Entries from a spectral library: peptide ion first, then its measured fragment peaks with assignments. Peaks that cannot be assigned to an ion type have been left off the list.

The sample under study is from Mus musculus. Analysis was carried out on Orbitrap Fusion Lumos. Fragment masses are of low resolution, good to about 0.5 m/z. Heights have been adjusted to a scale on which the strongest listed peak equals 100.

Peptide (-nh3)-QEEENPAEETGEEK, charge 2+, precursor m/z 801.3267
129.13 23 y1-H2O
147.10 20 y1
213.06 21 a2
241.10 100 b2
276.16 30 y2
342.14 11 a3
352.11 22 b3-H2O
370.17 31 b3
371.13 7 b3 13C
405.25 7 y3
445.26 7 y4-NH3
462.27 37 y4
463.19 10 y4 13C
481.21 6 b4-H2O
495.35 15 y9 2+
499.23 9 b4
563.31 49 y5
564.27 11 y5 13C
585.23 11 a5
595.18 6 b5-H2O
613.26 13 b5
692.37 37 y6
693.40 9 y6 13C
710.32 7 b6
764.40 7 b7-NH3
803.37 12 y7-H2O
821.35 31 y7
822.32 11 y7 13C
874.40 7 y8-H2O
892.42 25 y8
893.43 11 y8 13C
971.49 17 y9-H2O
989.48 100 y9
990.42 41 y9 13C
1103.44 12 y10
Confidence: high

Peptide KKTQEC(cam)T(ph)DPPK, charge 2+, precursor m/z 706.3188
129.12 45 y1-H2O
147.07 16 y1
240.22 6 b2-NH3
244.19 19 y2
257.09 20 b2
340.14 8 b3-H2O
358.12 10 b3
539.39 100 y5-H3PO4
540.29 8 y5-H3PO4 13C
615.34 7 b5
657.59 50 precursor-H3PO4 2+
699.33 8 y6-H3PO4
828.45 20 y7-H3PO4
829.52 10 y7-H3PO4 13C
1167.56 5 b10-H3PO4
Confidence: fairly high